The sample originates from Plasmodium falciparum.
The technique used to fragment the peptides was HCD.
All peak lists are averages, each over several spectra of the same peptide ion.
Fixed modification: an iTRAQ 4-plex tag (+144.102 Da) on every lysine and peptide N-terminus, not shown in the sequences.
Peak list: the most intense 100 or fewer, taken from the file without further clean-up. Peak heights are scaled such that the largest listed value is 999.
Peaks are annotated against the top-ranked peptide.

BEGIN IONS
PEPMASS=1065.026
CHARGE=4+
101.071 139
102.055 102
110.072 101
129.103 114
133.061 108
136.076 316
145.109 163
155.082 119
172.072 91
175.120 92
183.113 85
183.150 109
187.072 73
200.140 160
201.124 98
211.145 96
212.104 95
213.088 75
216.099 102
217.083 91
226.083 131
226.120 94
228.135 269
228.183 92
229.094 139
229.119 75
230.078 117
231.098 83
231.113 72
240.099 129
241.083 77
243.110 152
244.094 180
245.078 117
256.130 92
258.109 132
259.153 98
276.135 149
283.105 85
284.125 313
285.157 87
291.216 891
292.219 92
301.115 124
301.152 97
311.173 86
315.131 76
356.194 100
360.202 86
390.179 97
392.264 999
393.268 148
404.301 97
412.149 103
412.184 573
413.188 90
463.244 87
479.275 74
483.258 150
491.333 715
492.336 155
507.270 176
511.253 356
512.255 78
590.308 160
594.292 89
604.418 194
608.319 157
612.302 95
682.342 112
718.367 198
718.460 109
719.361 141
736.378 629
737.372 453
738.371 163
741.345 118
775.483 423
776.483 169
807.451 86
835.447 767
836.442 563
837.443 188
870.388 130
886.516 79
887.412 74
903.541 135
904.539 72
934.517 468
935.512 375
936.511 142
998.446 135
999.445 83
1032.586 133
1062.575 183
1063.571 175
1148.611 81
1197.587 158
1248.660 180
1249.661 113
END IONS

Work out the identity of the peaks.
291.216 [y_1]; 392.264 [y_2]; 491.333 [y_3]; 604.418 [y_4]; 718.460 [y_5]; 775.483 [y_6]; 903.541 [y_7]; 1032.586 [y_8]; 1248.660 [y_10]; 259.153 [b_1]; 360.202 [b_2]; 507.270 [b_3]; 608.319 [b_4]; 736.378 [b_5]; 835.447 [b_6]; 934.517 [b_7]; 1062.575 [b_8]; 886.516 [y_7-17]; 590.308 [b_4-18]; 718.367 [b_5-18]; 479.275 [a_3]; 807.451 [a_6]; 155.082 [PG internal]; 172.072 [GN internal]; 183.113 [VT-18 internal]; 183.150 [IP-28 internal]; 187.072 [GE internal]; 200.140 [QV-28 internal]; 201.124 [VT internal]; 211.145 [IP internal]; 213.088 [TE-18 internal]; 216.099 [NE-28 internal]; 217.083 [TD internal]; 226.083 [NE-18 internal]; 228.135 [QV internal]; 231.098 [TE internal]; 240.099 [EQ-18 internal]; 243.110 [QN internal]; 244.094 [NE internal]; 245.078 [DE internal]; 258.109 [EQ internal]; 276.135 [FQ internal]; 283.105 [GNE-18 internal]; 284.125 [PGE internal]; 285.157 [VQG internal]; 301.115 [GNE internal]; 315.131 [GEQ internal]; 356.194 [QNI internal]; 390.179 [FQN internal]; 412.184 [PGEQ internal]; 511.253 [PGEQV internal]; 612.302 [PGEQVT internal]; 101.071 [Imm-Q]; 102.055 [Imm-E]; 145.109 [tag ion]; 292.219 [y_1+i]; 393.268 [y_2+i]; 413.188 [PGEQ internal+i]; 492.336 [y_3+i]; 512.255 [PGEQV internal+i]; 719.361 [b_5-18+i]; 737.372 [b_5+i]; 738.371 [b_5+2i]; 776.483 [y_6+i]; 836.442 [b_6+i]; 837.443 [b_6+2i]; 904.539 [y_7+i]; 935.512 [b_7+i]; 936.511 [b_7+2i]; 1063.571 [b_8+i]; 1249.661 [y_10+i]

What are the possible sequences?
NTFTQVVQGNEFQNIPGEQVTEEQFTDEQGNIVTK (0.99)

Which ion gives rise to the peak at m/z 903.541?
Identity of m/z 903.541: y_7 - the last 7 residues (QGNIVTK), charge 1+.

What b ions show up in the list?
b1, b2, b3, b4, b5, b6, b7 and b8.

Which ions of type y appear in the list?
y1, y2, y3, y4, y5, y6, y7, y8 and y10.